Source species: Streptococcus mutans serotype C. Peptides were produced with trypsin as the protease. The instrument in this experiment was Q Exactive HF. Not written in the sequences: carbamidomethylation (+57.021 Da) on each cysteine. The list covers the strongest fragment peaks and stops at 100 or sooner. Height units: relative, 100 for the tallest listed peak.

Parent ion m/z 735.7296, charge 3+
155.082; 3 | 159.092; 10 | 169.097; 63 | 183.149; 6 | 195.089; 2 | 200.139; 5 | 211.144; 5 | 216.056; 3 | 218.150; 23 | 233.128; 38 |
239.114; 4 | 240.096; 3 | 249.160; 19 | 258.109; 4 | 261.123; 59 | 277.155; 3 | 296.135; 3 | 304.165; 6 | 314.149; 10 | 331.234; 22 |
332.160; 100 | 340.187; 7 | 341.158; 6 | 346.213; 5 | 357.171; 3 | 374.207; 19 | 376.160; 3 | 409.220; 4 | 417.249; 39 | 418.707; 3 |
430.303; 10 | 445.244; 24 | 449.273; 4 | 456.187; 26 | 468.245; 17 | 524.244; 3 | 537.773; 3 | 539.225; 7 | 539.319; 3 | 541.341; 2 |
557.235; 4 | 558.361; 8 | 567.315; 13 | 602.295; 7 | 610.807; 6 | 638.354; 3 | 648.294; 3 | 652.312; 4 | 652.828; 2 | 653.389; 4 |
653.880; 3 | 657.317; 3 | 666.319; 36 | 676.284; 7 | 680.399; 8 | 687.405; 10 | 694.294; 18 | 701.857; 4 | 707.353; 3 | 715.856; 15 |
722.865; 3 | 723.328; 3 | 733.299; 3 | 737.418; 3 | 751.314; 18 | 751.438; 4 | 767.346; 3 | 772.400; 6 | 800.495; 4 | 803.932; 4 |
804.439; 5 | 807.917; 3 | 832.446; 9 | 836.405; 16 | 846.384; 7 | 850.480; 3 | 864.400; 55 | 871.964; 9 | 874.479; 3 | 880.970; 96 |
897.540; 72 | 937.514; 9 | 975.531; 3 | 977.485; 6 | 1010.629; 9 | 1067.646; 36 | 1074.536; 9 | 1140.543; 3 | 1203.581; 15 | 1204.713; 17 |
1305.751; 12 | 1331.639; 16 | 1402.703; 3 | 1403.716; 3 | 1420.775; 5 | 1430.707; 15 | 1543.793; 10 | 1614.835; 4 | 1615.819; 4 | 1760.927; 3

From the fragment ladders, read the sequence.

The precursor is at m/z 735.7296, its charge is 3+, and its neutral mass is 2204.167 Da.

Reading from the C-terminal end, the y series starts at water plus a proton (19.018):
y2 218.150: +199.132 = a mass that would fit A + K
y3 331.234: +113.084 = L/I
y4 430.303: +99.069 = V
y5 558.361: +128.058 = Q
y6 687.405: +129.044 = E
y7 800.495: +113.090 = L/I
y8 897.540: +97.045 = P
y9 1010.629: +113.089 = L/I
y10 1067.646: +57.017 = G
y11 1204.713: +137.067 = H
y12 1305.751: +101.038 = T
y13 1420.775: +115.024 = D
y(n) 1760.927: +340.152 = an open gap
Between the last y ion and the whole peptide (MH+): 444.25 = an open gap

b ladder, read from the N-terminal end, beginning with a proton (1.007):
b2 169.097: +168.090 = a mass that would fit A + P
b3 332.160: +163.063 = Y
b4 445.244: +113.084 = L/I

What the steps support is <168.090>YL<340.152>DTHGLPLEQVL<199.132>; they leave the rest open. Mass does not tell L from I, so L stands for either.

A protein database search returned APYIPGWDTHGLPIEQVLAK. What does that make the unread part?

Gap 168.090 -> AP (168.090)
Gap 340.152 -> PGW (340.154)
Gap 199.132 -> AK (199.132)
Total: 2204.163 Da calculated, 2204.167 Da from the precursor.

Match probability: 99%
Interpreted peaks:
  332.160 b3
  880.970 y16²⁺
  897.540 y8
  169.097 b2
  261.123 int(PY)
  417.249 a4
  233.128 int(PY-CO)
  1067.646 y10
  456.187 int(PGWD)
  445.244 b4
  218.150 y2
  331.234 y3
  249.160 int(YI-CO)
  374.207 int(PYI)
  694.294 int(PGWDTH)
  468.245 int(PIEQ)
  1204.713 y11
  567.315 int(PIEQV)
  1305.751 y12
  687.405 y6
  159.092 imm W
  314.149 b3-H2O
  430.303 y4
  832.446 y15²⁺
  937.514 y17²⁺
  1010.629 y9
  871.964 y16-H2O²⁺
  558.361 y5
  680.399 int(PIEQVL)
  340.187 int(PIE)
  183.149 int(IP-CO)
  304.165 a3
  341.158 int(PGW)
  804.439 y14²⁺+i
  200.139 y2-H2O
  1420.775 y13
  211.144 int(IP)
  449.273 y8²⁺
  557.235 int(PGWDT)
  239.114 int(TH)
  803.932 y14²⁺
  409.220 int(THGL)
  258.109 int(EQ)
  800.495 y7
  296.135 int(THG)
  155.082 int(PG)
  277.155 int(YI)
  240.096 int(EQ-H2O)
  1760.927 y16
  195.089 int(HG)